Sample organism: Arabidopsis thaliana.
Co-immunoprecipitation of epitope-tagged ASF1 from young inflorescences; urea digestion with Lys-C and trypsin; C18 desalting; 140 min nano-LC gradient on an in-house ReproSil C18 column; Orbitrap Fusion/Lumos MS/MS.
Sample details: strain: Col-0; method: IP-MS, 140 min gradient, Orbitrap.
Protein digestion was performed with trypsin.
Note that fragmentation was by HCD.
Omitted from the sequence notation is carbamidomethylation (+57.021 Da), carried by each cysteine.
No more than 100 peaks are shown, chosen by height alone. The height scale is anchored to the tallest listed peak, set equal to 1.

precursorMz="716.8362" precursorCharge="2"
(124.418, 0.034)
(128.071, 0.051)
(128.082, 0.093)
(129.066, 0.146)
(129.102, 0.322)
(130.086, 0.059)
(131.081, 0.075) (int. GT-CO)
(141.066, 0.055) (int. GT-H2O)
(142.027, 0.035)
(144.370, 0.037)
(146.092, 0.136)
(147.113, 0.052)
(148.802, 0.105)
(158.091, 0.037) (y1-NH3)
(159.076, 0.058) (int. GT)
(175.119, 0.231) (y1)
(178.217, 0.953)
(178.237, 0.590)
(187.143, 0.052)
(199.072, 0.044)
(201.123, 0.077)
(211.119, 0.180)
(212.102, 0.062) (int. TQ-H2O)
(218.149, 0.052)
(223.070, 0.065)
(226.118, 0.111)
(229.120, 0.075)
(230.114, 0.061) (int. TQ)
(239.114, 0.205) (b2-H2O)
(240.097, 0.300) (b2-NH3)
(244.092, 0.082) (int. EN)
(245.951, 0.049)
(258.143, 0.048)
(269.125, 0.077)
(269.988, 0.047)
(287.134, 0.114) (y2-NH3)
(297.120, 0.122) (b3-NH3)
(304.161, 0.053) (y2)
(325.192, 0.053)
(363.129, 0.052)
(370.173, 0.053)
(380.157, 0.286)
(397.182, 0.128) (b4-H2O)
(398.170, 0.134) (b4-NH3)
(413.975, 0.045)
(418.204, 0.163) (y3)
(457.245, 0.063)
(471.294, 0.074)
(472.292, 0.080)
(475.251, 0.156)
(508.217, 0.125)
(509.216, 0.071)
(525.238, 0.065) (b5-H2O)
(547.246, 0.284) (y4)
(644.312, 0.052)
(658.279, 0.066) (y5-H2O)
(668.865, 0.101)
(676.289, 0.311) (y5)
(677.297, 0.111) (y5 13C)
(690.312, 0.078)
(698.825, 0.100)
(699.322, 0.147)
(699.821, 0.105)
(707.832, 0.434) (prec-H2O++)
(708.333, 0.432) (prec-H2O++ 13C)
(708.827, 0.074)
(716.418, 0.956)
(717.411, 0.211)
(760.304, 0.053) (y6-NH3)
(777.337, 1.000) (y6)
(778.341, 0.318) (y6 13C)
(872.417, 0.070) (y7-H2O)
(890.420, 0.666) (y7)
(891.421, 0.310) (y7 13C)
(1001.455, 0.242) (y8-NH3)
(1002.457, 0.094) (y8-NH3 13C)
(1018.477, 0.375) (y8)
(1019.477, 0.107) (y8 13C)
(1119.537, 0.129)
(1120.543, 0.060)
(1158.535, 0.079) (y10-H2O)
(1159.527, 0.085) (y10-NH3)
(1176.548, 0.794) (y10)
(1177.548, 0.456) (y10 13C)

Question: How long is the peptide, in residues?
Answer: 12 residues in total.

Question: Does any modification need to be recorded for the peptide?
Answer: No, none to report.

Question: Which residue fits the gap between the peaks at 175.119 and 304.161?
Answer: Difference 129.042, in line with glutamate (E) (residue mass 129.043).

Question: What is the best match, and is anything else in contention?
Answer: QQGTQLTEENER
Reliability: almost certain
Could also be: n/a

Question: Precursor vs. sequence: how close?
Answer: Error -0.8 ppm vs. calculated m/z 716.8368.

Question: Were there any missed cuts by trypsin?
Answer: The peptide contains none.

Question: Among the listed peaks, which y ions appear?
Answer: y1, y2, y3, y4, y5, y6, y7, y8 and y10.